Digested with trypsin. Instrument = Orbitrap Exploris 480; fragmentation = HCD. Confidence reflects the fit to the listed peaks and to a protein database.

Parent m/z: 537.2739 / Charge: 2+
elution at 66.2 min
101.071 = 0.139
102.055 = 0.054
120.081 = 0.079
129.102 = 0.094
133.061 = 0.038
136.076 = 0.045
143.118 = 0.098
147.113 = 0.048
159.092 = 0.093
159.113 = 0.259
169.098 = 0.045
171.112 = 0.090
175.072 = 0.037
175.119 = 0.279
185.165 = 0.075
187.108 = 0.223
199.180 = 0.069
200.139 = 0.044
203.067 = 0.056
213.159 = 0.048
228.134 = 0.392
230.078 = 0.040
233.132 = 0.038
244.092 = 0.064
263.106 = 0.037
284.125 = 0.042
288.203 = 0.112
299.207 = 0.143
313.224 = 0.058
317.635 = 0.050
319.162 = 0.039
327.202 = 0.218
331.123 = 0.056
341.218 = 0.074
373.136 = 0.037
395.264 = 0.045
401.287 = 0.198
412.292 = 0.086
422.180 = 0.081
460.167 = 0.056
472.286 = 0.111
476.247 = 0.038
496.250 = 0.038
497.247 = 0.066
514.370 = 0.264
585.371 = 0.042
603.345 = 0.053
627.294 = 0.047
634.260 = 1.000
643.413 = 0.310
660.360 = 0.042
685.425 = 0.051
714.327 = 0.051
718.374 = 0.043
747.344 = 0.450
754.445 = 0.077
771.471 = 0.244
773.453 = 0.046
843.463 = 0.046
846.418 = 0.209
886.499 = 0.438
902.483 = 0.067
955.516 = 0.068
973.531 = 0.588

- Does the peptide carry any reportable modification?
  Yes. On the peptide: carbamidomethylation on C8.

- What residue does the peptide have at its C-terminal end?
  The residue is arginine (R).

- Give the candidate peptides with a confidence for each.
  1. GGLVLPDC(cam)SR [0.99]

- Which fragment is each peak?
  y1 175.119 | a3 200.139 | b3 228.134 | a4 299.207 | y5++ 317.635 | b4 327.202 | y3 422.180 | y5 634.260 | y6 747.344 | y7 846.418
Probably co-isolated: VSDQEILIR, charge 2, m/z 536.80; its peaks: b2 187.108 | y2 288.203 | y3 401.287 | y4 514.370 | y5 643.413 | y6 771.471 | y7 886.499 | y8 973.531